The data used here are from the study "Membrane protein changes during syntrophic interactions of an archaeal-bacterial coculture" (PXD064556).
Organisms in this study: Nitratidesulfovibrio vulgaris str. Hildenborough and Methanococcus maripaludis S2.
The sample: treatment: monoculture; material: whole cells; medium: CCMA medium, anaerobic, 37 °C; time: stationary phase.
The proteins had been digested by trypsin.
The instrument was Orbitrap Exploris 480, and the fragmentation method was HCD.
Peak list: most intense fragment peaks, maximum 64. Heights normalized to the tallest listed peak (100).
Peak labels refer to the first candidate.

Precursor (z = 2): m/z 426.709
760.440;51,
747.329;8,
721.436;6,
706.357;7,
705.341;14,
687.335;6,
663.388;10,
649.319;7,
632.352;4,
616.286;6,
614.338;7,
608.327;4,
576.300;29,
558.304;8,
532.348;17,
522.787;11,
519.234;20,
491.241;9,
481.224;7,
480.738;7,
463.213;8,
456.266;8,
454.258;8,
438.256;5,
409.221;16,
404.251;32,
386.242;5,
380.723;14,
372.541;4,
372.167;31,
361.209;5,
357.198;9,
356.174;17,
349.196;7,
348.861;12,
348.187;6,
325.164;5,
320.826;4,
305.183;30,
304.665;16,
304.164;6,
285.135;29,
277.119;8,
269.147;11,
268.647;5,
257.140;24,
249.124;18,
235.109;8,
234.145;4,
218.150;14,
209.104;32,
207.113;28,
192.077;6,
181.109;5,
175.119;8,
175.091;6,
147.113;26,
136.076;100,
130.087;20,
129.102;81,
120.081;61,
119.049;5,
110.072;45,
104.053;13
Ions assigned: 147.113 y1 +K, 234.145 y2 +S, 348.187 y3 +N, 463.213 y4 +D, 576.300 y5 +L, 705.341 y6 +E, 277.119 b2 +FE, 129.102 y1-H2O, 130.087 y1-NH3, 687.335 y6-H2O, 249.124 a2, 120.081 F immonium
Candidate peptides:
1. FELDNSK - 99%
Mods: none; Molecular formula: C37H57N9O14; Intensity explained: 27%; Backbone bonds with an ion: 6 of 6; Species: Methanococcus maripaludis; Order not shown by the fragments: none
Probably mixed in: YAHFPMKVSAK (3+, m/z 426.89): 218.150 y2, 235.109 b2, 305.183 y3, 372.167 b3, 404.251 y4, 519.234 b4, 532.348 y5, 616.286 b5, 663.388 y6, 747.329 b6, 760.440 y7